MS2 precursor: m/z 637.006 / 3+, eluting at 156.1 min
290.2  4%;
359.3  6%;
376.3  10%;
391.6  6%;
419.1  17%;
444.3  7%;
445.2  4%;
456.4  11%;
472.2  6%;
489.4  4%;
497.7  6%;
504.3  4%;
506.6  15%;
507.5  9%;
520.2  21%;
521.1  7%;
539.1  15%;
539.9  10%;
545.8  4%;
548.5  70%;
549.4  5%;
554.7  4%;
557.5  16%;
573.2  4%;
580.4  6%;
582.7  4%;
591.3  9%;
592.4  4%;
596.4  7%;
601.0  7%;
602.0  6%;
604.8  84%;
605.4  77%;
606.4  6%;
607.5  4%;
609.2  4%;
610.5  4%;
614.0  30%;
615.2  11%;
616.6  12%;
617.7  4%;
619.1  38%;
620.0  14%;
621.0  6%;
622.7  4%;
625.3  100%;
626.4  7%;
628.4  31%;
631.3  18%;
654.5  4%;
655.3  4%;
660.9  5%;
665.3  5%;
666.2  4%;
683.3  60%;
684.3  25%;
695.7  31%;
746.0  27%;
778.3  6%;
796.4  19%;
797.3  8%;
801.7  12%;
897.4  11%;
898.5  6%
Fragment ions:
290.2	y2
419.1	y3
520.2	y4
683.3	y5
796.4	y6
897.4	y7
628.4	y10^2
444.3	b2
654.5	b4
456.4	b6^2
557.5	b8^2
614.0	b9^2
695.7	b10^2
746.0	b11^2
778.3	y6-H2O
548.5	b8-H2O^2
604.8	b9-H2O^2
631.3	precursor-H2O^3
521.1	y4 isotope
684.3	y5 isotope
797.3	y6 isotope
898.5	y7 isotope
Candidate: (+229.16)-TIPLQETTLYTEDR
Estimated confidence: 99%
Molecular formula: C81[13C]4H138N19[15N]O29; Monoisotopic mass: 1908.0043 Da; Share of listed intensity explained: 52%; Cleavages seen: 9 of 13; Protein match: Palmitoyl-protein thioesterase 1 (Ppt1, P45479); Protein's organism: Rattus norvegicus; Precursor neutral mass: 1907.996 Da; Peptide ends: one end was not made by the enzyme; Residues whose order the peaks leave open: T1-I2, P3-L4, Q5-E6, D13-R14

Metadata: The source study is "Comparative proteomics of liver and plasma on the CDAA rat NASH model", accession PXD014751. This one is from Rattus norvegicus. Conditions of this sample: strain: Han Wistar (RjHan:WI); time: 12 weeks on diet; diet: CDAA and CSAA animals mixed in one TMT plex. Proteolysis was carried out with trypsin. Tandem mass spectra were obtained on Orbitrap Fusion Lumos by means of CID fragmentation. Fragment tolerance: 0.5 m/z.